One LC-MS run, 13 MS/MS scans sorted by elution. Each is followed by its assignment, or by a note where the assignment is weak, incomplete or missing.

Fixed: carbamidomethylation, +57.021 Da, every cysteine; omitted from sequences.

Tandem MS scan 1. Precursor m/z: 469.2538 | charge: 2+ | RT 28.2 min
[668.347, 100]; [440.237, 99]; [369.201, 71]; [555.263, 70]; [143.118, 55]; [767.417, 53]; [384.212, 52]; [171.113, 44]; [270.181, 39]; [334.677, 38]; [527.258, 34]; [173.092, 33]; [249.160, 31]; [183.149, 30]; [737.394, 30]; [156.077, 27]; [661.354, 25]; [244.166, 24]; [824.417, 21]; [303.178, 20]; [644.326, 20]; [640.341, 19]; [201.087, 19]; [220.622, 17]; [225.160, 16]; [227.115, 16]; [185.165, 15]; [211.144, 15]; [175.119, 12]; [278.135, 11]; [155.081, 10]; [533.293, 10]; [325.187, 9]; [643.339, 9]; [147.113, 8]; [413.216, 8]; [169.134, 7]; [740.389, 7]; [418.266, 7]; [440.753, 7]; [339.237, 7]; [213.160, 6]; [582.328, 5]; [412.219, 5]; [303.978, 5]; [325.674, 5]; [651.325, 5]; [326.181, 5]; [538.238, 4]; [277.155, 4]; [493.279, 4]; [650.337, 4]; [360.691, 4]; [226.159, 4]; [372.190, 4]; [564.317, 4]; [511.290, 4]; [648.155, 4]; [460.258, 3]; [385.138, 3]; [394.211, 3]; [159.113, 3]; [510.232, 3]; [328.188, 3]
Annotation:
147.113 y1 +K
418.266 y4 +GTL
533.293 y5 +D
661.354 y6 +Q
824.417 y7 +Y
277.155 b2 +LY
643.339 y6-H2O
644.326 y6-NH3
249.160 a2
Sequence: LYQDGTLK, probability 90%
Elemental formula: C42H68N10O14
Monoisotopic mass: 936.4916 Da
Cleavages seen: 5 of 7
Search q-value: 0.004
Order not shown by the fragments: G5-L7

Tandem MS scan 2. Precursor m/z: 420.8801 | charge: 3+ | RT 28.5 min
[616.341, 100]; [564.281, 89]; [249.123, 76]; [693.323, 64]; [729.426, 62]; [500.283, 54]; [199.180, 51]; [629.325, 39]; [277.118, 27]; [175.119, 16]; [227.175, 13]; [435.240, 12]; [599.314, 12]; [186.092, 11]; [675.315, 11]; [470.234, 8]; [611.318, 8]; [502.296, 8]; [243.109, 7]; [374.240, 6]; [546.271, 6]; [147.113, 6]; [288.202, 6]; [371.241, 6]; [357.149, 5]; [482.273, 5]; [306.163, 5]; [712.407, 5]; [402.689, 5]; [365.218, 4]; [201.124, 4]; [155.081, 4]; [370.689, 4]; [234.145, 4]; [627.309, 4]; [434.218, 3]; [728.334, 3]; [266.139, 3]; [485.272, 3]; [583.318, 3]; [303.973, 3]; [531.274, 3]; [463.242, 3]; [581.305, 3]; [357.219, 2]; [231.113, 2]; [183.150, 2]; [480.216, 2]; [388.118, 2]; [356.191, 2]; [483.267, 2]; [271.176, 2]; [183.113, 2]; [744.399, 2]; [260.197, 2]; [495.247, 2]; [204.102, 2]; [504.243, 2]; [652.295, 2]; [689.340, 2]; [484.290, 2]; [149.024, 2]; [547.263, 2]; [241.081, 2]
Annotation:
175.119 y1 +R
504.243 y8(2+)
155.081 b2 +GP
495.247 y8-H2O(2+)
Sequence: GPVEADELM[Oxidation]KR, probability 45%; alternatively another sequence or form, probability 55%

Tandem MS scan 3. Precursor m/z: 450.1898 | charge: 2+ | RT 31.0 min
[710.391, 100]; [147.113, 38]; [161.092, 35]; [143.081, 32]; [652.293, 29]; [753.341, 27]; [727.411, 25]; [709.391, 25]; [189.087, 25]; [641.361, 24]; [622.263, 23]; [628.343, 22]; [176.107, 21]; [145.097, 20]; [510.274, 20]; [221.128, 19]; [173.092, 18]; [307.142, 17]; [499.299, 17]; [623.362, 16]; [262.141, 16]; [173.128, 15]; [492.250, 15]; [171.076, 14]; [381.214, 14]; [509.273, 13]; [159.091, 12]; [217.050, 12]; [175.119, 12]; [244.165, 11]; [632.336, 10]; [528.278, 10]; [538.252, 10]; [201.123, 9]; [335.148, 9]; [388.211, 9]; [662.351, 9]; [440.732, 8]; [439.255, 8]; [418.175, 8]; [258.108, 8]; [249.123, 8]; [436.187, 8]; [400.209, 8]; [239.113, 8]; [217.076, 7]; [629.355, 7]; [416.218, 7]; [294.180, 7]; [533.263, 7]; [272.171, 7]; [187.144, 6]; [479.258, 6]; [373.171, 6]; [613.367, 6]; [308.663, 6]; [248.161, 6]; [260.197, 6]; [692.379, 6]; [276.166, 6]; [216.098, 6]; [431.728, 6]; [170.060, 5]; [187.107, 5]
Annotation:
147.113 y1 +K
307.142 y2 +C
436.187 y3 +E
622.263 y4 +W
418.175 y3-H2O
159.091 immonium W
Sequence: GGYWECK, probability 90%
Elemental formula: C40H54N10O12S
Monoisotopic mass: 898.3643 Da
Cleavages seen: 4 of 6
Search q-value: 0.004
Order not shown by the fragments: G1-Y3

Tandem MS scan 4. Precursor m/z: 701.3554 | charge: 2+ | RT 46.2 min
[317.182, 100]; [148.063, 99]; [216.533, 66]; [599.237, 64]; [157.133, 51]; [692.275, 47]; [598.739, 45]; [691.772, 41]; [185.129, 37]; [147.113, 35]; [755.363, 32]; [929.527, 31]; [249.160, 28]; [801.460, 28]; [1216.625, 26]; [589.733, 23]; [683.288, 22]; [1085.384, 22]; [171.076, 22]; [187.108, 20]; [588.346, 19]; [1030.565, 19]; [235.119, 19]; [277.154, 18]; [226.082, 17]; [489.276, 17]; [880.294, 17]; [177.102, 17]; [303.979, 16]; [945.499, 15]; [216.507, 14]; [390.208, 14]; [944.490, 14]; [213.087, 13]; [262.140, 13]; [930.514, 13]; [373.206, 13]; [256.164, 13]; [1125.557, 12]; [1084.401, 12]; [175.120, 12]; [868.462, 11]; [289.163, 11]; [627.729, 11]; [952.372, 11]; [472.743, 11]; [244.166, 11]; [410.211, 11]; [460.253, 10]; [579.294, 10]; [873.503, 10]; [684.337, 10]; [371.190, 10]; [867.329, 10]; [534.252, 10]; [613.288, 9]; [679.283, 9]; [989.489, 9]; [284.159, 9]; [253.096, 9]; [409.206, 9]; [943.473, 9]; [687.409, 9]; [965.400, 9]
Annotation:
147.113 y1 +K
613.288 y5
684.337 y6 +A
755.363 y7 +A
868.462 y8 +L
1125.557 y10 +EQ
277.154 b2 +YL
534.252 b4 +EQ
989.489 b9
249.160 a2
Sequence: YLEQLAAEAHEK, probability 90%
Elemental formula: C62H96N16O21
Monoisotopic mass: 1400.6936 Da
Cleavages seen: 7 of 11
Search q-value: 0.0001
Order not shown by the fragments: Y1-L2, E3-Q4, E8-A9, H10-E11
Further peaks fit a co-eluting peptide: AIADTGANVVVTGGR (2+), giving y1 175.120, b2 185.129, b3 256.164, y3 289.163, b4 371.190, y4 390.208, y5 489.276, y6 588.346, y7 687.409, y8 801.460, y11 1030.565, y13 1216.625

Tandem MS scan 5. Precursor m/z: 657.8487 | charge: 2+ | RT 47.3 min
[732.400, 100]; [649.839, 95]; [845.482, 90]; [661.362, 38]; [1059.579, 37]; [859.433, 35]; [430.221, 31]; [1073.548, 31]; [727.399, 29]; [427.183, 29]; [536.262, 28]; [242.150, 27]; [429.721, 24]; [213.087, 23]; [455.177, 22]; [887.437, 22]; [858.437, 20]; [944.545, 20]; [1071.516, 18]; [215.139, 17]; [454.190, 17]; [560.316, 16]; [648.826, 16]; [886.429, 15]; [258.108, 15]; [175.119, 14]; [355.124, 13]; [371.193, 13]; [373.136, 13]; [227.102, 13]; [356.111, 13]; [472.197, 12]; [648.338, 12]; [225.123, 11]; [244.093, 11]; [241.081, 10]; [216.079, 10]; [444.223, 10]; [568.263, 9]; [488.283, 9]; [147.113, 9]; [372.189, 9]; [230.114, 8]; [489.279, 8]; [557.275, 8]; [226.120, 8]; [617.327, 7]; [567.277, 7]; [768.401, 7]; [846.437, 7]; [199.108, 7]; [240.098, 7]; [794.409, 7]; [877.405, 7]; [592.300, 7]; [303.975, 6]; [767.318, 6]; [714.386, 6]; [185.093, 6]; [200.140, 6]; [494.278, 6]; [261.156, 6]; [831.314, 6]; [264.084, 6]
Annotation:
147.113 y1 +K
261.156 y2 +N
488.283 y4 +VQ
617.327 y5 +E
1073.548 y9
242.150 b2 +LQ
371.193 b3 +E
372.189 y3-NH3
592.300 y10-H2O(2+)
225.123 b2-NH3
567.277 b5-H2O
568.263 b5-NH3
Sequence: LQEVDLEVQNK, probability 90%
Elemental formula: C56H95N15O21
Monoisotopic mass: 1313.6827 Da
Cleavages seen: 6 of 10
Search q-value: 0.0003
Order not shown by the fragments: L1-Q2, V4-L6, V8-Q9
Further peaks fit a co-eluting peptide: QEDVIATANLSR (2+), giving y1 175.119, b2 258.108, b3 373.136, y4 489.279, y5 560.316, y6 661.362, y7 732.400, y8 845.482, y10 1059.579

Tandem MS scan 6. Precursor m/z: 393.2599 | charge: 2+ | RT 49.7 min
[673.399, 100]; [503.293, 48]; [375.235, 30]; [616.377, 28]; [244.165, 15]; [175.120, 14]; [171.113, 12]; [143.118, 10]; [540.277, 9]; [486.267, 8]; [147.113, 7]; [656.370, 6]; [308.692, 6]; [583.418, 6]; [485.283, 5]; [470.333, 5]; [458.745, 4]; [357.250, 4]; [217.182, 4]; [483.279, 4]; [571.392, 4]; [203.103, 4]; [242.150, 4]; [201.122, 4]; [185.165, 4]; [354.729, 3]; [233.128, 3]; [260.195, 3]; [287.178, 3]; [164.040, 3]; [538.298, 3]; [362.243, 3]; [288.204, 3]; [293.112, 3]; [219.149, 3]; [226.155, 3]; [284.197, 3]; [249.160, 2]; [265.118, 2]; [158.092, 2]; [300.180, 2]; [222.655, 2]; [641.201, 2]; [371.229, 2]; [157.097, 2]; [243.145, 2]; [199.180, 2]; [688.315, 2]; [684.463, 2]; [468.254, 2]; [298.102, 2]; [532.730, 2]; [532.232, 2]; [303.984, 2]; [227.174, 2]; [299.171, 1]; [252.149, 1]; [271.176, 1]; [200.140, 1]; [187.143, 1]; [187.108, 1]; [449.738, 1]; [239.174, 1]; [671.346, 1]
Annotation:
147.113 y1 +K
244.165 y2 +P
357.250 y3 +L
470.333 y4 +I
583.418 y5 +I
684.463 y6 +T
203.103 b2 +TT
226.155 y2-H2O
Sequence: TTIILPK, probability 90%
Elemental formula: C37H68N8O10
Monoisotopic mass: 784.5058 Da
Cleavages seen: 6 of 6
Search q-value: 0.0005
Order not shown by the fragments: none

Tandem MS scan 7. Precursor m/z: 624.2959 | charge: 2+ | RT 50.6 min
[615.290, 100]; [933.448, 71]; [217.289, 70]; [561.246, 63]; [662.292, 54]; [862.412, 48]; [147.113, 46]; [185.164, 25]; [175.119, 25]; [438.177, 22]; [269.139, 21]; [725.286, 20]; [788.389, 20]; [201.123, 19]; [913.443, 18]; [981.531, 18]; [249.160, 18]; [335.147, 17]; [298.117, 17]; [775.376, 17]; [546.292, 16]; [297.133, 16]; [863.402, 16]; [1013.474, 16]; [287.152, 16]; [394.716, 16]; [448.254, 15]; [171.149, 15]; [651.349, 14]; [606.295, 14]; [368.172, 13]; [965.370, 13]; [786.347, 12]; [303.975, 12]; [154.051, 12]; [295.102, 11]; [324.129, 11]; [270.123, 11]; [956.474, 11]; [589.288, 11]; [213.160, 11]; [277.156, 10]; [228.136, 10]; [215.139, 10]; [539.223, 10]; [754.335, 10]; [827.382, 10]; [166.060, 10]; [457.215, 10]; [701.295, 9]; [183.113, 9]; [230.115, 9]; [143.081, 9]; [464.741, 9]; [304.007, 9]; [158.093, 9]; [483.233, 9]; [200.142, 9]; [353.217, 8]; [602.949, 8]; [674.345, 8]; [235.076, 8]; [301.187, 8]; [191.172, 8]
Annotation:
175.119 y1 +R
335.147 y2 +C
561.246 y4 +PE
662.292 y5 +T
775.376 y6 +L
862.412 y7 +S
933.448 y8 +A
913.443 b8
158.093 y1-NH3
297.133 b2-H2O
298.117 b2-NH3
368.172 b3-H2O
287.152 a2
615.290 p-H2O(2+)
183.113 internal SL-H2O
201.123 internal SL
215.139 internal LT
Sequence: QWASLTPECR, probability 99%
Elemental formula: C53H82N16O17S
Monoisotopic mass: 1246.5765 Da
Cleavages seen: 7 of 9
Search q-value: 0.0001
Order not shown by the fragments: Q1-W2, P7-E8

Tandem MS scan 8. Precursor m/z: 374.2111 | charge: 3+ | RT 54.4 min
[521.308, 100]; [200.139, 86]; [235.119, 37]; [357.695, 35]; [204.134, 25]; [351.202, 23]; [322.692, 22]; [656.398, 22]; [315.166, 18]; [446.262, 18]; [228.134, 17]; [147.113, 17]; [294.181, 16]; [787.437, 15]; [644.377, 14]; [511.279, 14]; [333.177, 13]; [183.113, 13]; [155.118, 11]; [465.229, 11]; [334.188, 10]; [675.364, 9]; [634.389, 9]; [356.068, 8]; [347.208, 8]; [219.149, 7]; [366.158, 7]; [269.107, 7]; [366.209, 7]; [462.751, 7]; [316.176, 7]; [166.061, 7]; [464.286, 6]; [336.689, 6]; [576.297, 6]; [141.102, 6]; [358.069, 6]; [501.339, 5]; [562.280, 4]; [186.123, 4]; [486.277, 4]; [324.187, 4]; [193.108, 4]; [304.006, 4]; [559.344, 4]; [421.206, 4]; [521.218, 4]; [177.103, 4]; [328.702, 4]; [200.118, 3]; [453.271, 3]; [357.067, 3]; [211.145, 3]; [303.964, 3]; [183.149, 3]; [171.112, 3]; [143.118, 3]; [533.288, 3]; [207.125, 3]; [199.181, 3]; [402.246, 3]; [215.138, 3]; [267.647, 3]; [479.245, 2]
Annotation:
147.113 y1 +K
204.134 y2 +G
333.177 y3 +E
446.262 y4 +I
559.344 y5 +L
656.398 y6 +P
328.702 y6(2+)
787.437 y7 +M
462.751 y8(2+) +H
511.279 y9(2+) +P
334.188 b3 +VPH
465.229 b4 +M
562.280 b5 +P
675.364 b6 +L
186.123 y2-H2O
315.166 y3-H2O
316.176 b3-H2O
366.158 internal PHM
453.271 internal PLIE
479.245 internal HMPL
576.297 internal PHMPL
Sequence: VPHMPLIEGK, probability 99%
Elemental formula: C51H85N13O13S
Monoisotopic mass: 1119.6111 Da
Cleavages seen: 9 of 9
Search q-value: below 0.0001
Order not shown by the fragments: none

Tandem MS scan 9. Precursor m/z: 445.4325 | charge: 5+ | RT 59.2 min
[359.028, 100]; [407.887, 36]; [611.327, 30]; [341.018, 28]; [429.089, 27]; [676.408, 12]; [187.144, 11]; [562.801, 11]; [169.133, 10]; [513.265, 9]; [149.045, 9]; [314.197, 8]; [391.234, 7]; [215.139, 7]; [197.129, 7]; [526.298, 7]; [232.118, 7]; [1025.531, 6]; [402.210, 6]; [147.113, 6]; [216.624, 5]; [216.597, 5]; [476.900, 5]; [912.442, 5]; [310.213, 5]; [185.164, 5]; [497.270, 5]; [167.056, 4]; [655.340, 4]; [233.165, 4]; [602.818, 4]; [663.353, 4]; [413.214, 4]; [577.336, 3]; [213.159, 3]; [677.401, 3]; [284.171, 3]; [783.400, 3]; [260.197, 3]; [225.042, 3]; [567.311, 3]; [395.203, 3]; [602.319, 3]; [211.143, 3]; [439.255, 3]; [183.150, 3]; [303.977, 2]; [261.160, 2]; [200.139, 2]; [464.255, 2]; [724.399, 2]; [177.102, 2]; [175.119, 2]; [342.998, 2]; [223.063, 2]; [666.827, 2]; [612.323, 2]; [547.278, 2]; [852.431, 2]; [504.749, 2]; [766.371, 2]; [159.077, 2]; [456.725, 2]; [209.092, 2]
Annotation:
147.113 y1 +K
260.197 y2 +L
852.431 y7
476.900 y13(3+)
497.270 b5
724.399 b7 +IN
912.442 y17-H2O(2+)
Sequence: GPKVDINAPDAGVHGPDWHLK, probability 90%
Elemental formula: C100H151N29O29
Monoisotopic mass: 2222.1232 Da
Cleavages seen: 6 of 20
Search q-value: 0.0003
Order not shown by the fragments: G1-D5, I6-N7, P9-H14, G15-H19
Further peaks fit a co-eluting peptide: LPVLEQELEHK (3+), giving b2 211.143, y2 284.171, b3 310.213, y3 413.214, y4 526.298, y5 655.340, y6 783.400, y8 1025.531

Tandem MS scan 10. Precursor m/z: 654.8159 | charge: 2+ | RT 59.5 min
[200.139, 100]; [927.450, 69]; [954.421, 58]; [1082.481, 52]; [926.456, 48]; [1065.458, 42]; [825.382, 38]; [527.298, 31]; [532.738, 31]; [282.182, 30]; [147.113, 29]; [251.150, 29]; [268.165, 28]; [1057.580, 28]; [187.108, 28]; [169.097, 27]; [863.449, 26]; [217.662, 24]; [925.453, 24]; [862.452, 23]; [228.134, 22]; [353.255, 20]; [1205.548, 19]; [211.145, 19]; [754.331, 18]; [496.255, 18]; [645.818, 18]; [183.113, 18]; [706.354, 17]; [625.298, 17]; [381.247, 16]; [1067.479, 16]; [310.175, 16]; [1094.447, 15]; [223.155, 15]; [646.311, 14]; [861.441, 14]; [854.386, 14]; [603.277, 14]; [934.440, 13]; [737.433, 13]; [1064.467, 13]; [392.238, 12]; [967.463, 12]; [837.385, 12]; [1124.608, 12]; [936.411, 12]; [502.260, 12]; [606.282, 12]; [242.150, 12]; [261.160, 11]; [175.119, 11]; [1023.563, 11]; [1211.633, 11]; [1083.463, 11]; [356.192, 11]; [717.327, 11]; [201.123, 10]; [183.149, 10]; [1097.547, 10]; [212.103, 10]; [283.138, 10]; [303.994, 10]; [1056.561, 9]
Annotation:
175.119 y1 +R
502.260 y4 +PET
706.354 y6 +GF
837.385 y7 +M
1067.479 y9 +TE
242.150 b2 +QL
603.277 b5 +TEM
Sequence: QLTEMGFPETR, probability 90%
Elemental formula: C56H89N15O19S
Monoisotopic mass: 1307.6180 Da
Cleavages seen: 5 of 10
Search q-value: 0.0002
Order not shown by the fragments: Q1-L2, T3-E4, G6-F7, P8-T10
Further peaks fit a co-eluting peptide: NLQEAEEWYK (2+), giving y1 147.113, b2 228.134, y2 310.175, b3 356.192, y3 496.255, y4 625.298, y7 954.421, y8 1082.481

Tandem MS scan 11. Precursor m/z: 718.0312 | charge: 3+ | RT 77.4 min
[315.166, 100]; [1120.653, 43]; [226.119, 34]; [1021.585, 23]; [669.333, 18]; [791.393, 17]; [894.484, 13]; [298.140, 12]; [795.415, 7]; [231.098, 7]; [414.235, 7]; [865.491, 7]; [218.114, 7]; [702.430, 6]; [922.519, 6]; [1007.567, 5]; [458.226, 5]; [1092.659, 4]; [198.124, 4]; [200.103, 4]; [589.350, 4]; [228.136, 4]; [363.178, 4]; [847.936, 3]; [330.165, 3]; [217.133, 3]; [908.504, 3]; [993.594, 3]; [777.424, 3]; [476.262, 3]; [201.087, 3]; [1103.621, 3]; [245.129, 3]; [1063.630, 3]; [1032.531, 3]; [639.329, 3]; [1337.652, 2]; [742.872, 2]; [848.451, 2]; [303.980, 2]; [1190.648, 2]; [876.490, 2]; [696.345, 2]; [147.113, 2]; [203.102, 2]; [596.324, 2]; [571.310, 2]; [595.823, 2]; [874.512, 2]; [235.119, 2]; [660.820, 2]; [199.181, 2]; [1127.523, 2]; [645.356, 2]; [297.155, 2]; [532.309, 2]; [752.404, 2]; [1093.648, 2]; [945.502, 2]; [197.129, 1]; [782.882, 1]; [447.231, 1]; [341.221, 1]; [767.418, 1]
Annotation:
447.231 y4
1127.523 y10
1337.652 y12 +PL
669.333 y12(2+)
742.872 y13(2+) +F
791.393 y14(2+) +P
847.936 y15(2+) +I
231.098 b2 +TE
330.165 b3 +V
458.226 b4 +Q
571.310 b5 +I
660.820 y12-NH3(2+)
782.882 y14-NH3(2+)
1007.567 b9-H2O
203.102 a2
341.221 internal VQI
Sequence: TEVQIPFPLSENNHVQSGR, probability 90%
Elemental formula: C93H146N28O31
Monoisotopic mass: 2151.0709 Da
Cleavages seen: 8 of 18
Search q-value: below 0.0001
Order not shown by the fragments: T1-E2, P8-L9, S10-V15, Q16-R19
Further peaks fit a co-eluting peptide: LLPHQLYGVVPQA (2+), giving y2 218.114, y3 315.166, y4 414.235, b5 589.350, b6 702.430, b7 865.491, b8 922.519, b9 1021.585, b10 1120.653

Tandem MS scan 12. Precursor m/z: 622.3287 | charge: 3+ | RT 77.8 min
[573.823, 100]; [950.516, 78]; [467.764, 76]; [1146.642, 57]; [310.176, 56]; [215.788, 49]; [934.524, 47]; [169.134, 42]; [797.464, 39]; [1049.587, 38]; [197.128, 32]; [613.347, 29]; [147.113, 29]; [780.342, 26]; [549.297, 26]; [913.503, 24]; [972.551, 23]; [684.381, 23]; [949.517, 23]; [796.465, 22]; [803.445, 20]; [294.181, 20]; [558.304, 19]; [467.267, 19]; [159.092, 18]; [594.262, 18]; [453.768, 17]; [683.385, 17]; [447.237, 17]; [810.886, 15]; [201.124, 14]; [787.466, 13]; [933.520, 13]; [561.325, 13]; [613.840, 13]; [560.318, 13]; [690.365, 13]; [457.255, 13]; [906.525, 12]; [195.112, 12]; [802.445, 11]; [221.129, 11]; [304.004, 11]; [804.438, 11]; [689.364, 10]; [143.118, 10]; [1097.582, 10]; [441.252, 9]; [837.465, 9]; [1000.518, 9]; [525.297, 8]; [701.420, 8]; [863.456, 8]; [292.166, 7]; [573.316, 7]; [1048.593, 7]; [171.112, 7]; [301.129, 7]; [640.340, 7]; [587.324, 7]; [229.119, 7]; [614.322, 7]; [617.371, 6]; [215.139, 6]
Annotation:
147.113 y1 +K
787.466 y8
972.551 y10 +GQ
594.262 b5
780.342 b6 +W
201.124 y2-NH3
684.381 y13-H2O(2+)
159.092 immonium W
Sequence: HQDVNWLGQGLIQSAAK, probability 90%
Elemental formula: C82H129N25O25
Monoisotopic mass: 1863.9591 Da
Cleavages seen: 5 of 16
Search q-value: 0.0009
Order not shown by the fragments: H1-N5, G8-Q9, G10-A16

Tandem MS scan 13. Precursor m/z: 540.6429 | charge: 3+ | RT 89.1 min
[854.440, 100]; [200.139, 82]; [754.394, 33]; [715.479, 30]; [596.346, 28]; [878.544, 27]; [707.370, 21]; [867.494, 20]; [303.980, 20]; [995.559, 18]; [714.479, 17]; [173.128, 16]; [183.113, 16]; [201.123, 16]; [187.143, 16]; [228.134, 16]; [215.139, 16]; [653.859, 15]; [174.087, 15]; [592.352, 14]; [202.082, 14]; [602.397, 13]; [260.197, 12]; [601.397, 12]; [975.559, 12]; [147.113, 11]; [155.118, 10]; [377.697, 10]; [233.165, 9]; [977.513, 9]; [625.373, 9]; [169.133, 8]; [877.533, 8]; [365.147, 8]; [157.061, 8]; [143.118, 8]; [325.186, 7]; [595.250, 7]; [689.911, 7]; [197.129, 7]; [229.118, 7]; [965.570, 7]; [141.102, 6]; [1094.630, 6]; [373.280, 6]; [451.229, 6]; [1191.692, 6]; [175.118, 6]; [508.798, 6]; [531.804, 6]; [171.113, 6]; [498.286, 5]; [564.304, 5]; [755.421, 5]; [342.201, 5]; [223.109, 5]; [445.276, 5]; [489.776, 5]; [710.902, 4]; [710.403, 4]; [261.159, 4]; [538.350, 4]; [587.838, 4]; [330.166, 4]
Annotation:
175.118 y1 +R
538.350 y4 +HLL
625.373 y5 +S
867.494 y7 +LE
498.286 y8(2+) +Q
1094.630 y9 +V
1191.692 y10 +P
596.346 y10(2+)
653.859 y11(2+) +D
710.403 y12(2+) +L
201.123 b2 +VT
995.559 b9
261.159 y4-NH3(2+)
489.776 y8-NH3(2+)
587.838 y10-NH3(2+)
183.113 b2-H2O
977.513 b9-H2O
173.128 a2
325.186 internal PVQ
330.166 internal TLD
710.902 y12(2+) isotope
Sequence: VTLDPVQLESHLLR, probability 99%
Elemental formula: C72H122N20O22
Monoisotopic mass: 1618.9043 Da
Cleavages seen: 9 of 13
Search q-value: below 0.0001
Order not shown by the fragments: V1-T2, L8-E9, H11-L13

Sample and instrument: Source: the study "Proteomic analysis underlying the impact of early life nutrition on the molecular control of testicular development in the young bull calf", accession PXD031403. Material from Bos taurus was analysed. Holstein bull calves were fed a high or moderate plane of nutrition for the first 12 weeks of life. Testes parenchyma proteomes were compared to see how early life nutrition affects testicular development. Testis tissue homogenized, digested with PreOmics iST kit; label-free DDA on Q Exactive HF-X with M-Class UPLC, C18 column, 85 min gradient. Recorded for this sample: material: testes parenchyma. The protease used was trypsin. Tandem mass spectra were obtained by HCD.